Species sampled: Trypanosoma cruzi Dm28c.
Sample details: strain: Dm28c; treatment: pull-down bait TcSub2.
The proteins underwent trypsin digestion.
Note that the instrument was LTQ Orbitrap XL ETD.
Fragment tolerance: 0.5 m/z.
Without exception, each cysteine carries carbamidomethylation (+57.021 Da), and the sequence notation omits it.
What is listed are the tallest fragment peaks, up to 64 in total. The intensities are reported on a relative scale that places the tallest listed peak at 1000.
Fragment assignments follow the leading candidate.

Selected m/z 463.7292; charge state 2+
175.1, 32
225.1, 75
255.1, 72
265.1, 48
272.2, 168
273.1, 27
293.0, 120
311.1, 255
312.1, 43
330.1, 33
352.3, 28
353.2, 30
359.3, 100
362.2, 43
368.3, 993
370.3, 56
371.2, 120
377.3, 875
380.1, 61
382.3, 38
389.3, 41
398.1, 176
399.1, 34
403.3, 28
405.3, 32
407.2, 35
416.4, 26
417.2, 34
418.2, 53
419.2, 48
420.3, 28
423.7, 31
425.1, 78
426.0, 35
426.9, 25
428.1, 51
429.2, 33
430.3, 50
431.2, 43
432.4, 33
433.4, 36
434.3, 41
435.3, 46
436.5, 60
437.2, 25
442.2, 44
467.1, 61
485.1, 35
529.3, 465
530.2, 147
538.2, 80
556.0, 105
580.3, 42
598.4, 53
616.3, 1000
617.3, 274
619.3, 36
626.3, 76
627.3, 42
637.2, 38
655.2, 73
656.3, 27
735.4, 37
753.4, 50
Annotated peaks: 175.1 -> y1; 255.1 -> y2-NH3; 272.2 -> y2; 293.0 -> b2-H2O; 311.1 -> b2; 353.2 -> y3-H2O; 368.3 -> y7-H2O++; 371.2 -> y3; 377.3 -> y7++; 380.1 -> b3-H2O; 398.1 -> b3; 399.1 -> b3 isotope; 442.2 -> y4; 467.1 -> b4-H2O; 485.1 -> b4; 529.3 -> y5; 530.2 -> y5 isotope; 538.2 -> b5-H2O; 556.0 -> b5; 598.4 -> y6-H2O; 616.3 -> y6; 617.3 -> y6 isotope; 637.2 -> b6-H2O; 655.2 -> b6; 656.3 -> b6 isotope; 735.4 -> y7-H2O; 753.4 -> y7
Match: (ac)-MHSSAVPR
Confidence: 0.99
Next best: n/a
Mass error: -0.1 ppm
Share of listed intensity explained: 77%